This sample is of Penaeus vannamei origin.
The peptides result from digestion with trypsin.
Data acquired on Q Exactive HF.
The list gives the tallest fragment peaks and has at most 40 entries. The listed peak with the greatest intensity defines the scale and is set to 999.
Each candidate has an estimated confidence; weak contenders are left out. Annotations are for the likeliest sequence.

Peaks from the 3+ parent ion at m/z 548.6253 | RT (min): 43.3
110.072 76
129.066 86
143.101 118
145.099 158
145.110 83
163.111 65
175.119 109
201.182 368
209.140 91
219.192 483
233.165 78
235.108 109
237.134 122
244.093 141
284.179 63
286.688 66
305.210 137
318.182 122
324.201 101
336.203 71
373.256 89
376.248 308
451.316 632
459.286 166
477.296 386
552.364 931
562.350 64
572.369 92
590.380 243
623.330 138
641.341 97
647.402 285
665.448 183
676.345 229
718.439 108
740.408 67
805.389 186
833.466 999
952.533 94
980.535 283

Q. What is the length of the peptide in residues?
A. Its length is 15 residues.

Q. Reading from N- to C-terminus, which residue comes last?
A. Arginine (R).

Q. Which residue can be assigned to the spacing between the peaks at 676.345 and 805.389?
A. A gap of 129.044 fits glutamate (E), residue mass 129.043.

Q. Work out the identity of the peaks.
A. imm(H) 110.072, y1 175.119, a2 209.140, b2 237.134, b3 336.203, y3 373.256, b6-H2O 623.330, b6 641.341, y6 676.345, b7 740.408, y7 805.389

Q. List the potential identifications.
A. HVVFGTVVEGMDVVR (high, 99%)

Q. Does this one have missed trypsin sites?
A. None.

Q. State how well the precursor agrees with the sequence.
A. Error +2.4 ppm vs. calculated m/z 548.6240.

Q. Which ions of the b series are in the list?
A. b2, b3, b6 and b7.